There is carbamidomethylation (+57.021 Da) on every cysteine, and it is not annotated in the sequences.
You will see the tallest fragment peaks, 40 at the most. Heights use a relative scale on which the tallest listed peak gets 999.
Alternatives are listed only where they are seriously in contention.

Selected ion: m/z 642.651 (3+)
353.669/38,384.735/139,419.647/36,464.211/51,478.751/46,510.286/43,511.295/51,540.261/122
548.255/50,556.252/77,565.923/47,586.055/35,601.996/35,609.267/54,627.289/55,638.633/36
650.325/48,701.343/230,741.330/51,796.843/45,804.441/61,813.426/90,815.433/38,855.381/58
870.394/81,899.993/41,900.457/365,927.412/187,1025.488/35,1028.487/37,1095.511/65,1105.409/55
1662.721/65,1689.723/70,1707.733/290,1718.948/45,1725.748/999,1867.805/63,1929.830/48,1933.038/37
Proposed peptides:
* HTAMVSWGGVSIPN[Ammonia-loss]SPFR (confidence 35%)
* none of these (confidence 65%)
Observed mass: 1924.931 Da
Ion assignments:
b9^2 464.211
b5 540.261
b11-H2O^2 548.255
b6 627.289
y12^2 650.325
y7 813.426
b8 870.394
y8 900.457
b9 927.412
b11-H2O 1095.511

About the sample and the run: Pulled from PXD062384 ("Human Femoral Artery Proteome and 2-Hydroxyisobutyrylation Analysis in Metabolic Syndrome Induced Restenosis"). The sample was obtained from Homo sapiens. Protein digestion was performed with trypsin. Spectra were acquired on timsTOF Pro. These are deconvoluted peaks, so an ion of higher charge, the precursor included, can appear at its 1+ m/z.